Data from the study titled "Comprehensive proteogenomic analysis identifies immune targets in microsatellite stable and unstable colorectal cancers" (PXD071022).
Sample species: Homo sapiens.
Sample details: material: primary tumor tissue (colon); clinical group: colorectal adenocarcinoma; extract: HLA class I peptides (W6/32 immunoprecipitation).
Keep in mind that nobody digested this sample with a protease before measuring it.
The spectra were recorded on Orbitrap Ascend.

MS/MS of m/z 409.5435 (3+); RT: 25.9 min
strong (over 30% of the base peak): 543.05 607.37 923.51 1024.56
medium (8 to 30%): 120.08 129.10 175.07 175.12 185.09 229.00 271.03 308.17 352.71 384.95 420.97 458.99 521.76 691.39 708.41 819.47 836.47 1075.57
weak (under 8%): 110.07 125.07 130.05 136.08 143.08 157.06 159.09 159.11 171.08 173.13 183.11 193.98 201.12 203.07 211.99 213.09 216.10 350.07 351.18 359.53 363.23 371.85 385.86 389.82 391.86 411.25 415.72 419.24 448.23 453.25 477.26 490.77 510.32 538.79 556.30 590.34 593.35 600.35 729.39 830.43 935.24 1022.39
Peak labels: y7 at 923.51; y8 at 1024.56; y4 at 607.37; y1 at 175.12; y5 at 708.41; y6 at 836.47; a2 at 175.07; y5-17 at 691.39; y3-17 at 477.26; y4-17 at 590.34; immonium Y at 136.08; y9^2 at 556.30; int SQ at 216.10; b2 at 203.07; y7-18^2 at 453.25
Potential peptides:
1. DSTSQTIYRR: high, 99%
Elemental formula: C50H83N17O19; Precursor mass error: +2.9 ppm; Matched intensity: 47%; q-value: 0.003; Taxon: Homo sapiens